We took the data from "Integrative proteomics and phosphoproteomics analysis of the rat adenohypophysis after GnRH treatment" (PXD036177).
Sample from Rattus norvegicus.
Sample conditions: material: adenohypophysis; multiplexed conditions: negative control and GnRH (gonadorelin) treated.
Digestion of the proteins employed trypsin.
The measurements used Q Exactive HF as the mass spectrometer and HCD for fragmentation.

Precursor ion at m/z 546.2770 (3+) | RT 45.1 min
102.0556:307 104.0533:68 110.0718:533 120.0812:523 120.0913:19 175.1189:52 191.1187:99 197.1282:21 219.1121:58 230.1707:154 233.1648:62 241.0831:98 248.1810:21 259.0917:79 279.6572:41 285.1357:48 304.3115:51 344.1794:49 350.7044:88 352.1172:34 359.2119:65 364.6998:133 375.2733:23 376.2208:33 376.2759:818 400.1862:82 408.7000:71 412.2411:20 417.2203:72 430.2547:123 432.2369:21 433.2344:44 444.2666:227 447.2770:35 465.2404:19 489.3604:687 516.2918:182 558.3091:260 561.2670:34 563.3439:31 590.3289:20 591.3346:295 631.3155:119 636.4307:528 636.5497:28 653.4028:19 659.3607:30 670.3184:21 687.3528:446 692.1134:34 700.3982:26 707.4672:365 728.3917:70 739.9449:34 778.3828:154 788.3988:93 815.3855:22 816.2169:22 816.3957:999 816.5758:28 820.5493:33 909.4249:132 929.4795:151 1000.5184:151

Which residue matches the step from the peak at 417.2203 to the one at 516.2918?
Delta = 99.0715; match: valine (V) (residue mass 99.0684).

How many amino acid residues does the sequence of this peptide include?
It has 12 residues.

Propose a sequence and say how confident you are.
(+229.16)-VN(+0.98)FHMFDVGGQR
Reliability: high
Alternatives: none in contention

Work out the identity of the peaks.
104.0533 -> immonium M | 110.0718 -> immonium H | 120.0812 -> immonium F | 175.1189 -> y1 | 230.1707 -> tag ion | 364.6998 -> b4++ | 417.2203 -> y4 | 444.2666 -> b2 | 516.2918 -> y5 | 561.2670 -> b7++ | 563.3439 -> a3 | 591.3346 -> b3 | 631.3155 -> y6 | 700.3982 -> a4 | 728.3917 -> b4 | 778.3828 -> y7 | 909.4249 -> y8